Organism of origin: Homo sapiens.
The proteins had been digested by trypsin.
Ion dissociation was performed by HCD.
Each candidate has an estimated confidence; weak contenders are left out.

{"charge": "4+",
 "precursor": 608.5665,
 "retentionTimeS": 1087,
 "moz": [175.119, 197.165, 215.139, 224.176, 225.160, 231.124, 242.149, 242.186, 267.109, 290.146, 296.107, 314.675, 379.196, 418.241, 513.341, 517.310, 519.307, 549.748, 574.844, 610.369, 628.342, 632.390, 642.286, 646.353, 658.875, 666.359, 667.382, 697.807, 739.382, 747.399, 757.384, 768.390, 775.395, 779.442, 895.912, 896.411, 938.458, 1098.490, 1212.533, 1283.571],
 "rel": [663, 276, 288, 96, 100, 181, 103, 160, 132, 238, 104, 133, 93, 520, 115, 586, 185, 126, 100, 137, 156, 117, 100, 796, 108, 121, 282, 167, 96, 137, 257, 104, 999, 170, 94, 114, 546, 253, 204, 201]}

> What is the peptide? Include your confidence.
* KLTGIKHELQANC(cam)YEEVKDR (confidence 0.99)

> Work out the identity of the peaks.
y6+ 775.395
y5+ 646.353
y1+ 175.119
y4+ 517.310
y7+ 938.458
y3+ 418.241
internal LT 215.139
b12++ 667.382
y6-H2O+ 757.384
y8+ 1098.490
y2+ 290.146
y9+ 1212.533
y10+ 1283.571
y11-NH3++ 697.807
b2+ 242.186
y5-H2O+ 628.342
b13++ 747.399
b11++ 610.369
y5-H2O++ 314.675
internal HE 267.109
y8++ 549.748
b5+ 513.341
y14++ isotope 896.411
b12-NH3++ 658.875
y19+++ 768.390
internal LQ 242.149
b2-NH3+ 225.160
b10++ 574.844
y10++ 642.286
b2-H2O+ 224.176
y14++ 895.912
y6-H2O++ 379.196